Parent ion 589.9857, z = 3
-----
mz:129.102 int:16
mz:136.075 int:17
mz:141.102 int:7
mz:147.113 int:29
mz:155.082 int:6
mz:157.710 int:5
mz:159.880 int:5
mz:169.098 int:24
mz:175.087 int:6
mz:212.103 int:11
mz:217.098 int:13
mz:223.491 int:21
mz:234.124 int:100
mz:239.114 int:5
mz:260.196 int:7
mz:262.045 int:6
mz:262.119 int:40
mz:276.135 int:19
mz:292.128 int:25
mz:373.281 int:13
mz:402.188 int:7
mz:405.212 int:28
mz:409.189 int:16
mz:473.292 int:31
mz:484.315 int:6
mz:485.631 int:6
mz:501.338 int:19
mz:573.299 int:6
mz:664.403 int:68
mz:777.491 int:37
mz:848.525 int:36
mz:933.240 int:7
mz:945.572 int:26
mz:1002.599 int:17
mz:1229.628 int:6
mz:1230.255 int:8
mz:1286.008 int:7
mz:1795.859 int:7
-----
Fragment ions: {"129.102": "y1-H2O", "136.075": "immonium Y", "141.102": "internal PA-CO", "147.113": "y1", "155.082": "internal GP", "169.098": "internal PA", "234.124": "a2", "260.196": "y2", "262.119": "b2", "276.135": "internal FQ", "292.128": "internal YQ", "373.281": "y3", "405.212": "internal LYQ", "409.189": "b3", "473.292": "y8^2+", "484.315": "y4-NH3", "501.338": "y4", "664.403": "y5", "777.491": "y6", "848.525": "y7", "945.572": "y8", "1002.599": "y9"}
Assignment: NFFQQTGPALYQILK - confident
Precursor error: -0.2 ppm
Matched intensity: 82%
Taxon: Nitrososphaera viennensis
Observed mass: 1766.935 Da
Order taken from the database: N1-F2, Q4-T6

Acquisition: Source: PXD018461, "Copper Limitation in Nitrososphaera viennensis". Taxon: Nitrososphaera viennensis EN76. The sample: strain: EN76; material: cells; treatment: copper limitation (TETA chelator); time: 13 days; extract: TRIzol protein extract. Protein digestion was performed with trypsin. The mass spectrometer used for acquisition was Q Exactive Plus. Where isotope peaks gave a fragment's charge, it was converted to its singly charged m/z.